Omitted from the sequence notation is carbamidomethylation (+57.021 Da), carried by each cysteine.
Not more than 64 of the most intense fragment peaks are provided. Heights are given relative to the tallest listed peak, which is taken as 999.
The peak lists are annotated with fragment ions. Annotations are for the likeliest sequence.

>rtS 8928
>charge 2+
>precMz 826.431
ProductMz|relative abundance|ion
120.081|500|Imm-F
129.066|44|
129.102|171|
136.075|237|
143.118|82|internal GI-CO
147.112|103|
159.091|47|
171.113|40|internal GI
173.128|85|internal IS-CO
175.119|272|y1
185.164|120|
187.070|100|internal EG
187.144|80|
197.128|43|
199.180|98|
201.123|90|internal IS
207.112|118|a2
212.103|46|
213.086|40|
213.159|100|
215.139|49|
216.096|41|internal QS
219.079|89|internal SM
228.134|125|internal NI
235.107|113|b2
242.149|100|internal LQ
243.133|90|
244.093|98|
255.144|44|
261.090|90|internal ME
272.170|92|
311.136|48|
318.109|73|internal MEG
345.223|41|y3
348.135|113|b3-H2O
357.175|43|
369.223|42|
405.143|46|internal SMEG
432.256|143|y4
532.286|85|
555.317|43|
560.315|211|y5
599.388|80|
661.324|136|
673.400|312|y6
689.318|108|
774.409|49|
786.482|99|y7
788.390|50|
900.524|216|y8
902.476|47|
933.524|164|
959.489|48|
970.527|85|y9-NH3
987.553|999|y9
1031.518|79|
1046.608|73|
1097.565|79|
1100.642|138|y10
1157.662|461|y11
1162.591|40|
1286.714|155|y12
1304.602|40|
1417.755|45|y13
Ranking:
1. FSMEGISNILQSGIR: 0.99
Formula: C71H118N20O23S
Matched intensity: 64%
Bonds covered: 12 of 14
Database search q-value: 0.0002
Observed mass: 1650.847 Da
Order not fixed by the main ion series: F1-S2, G13-I14

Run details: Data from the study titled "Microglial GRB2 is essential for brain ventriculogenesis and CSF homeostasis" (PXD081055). The sample is from Mus musculus. Conditions of this sample: material: whole brain; genotype: wild type (Grb2 fl/fl control). The protease used was trypsin. The measurements used Q Exactive Plus as the mass spectrometer and HCD for fragmentation.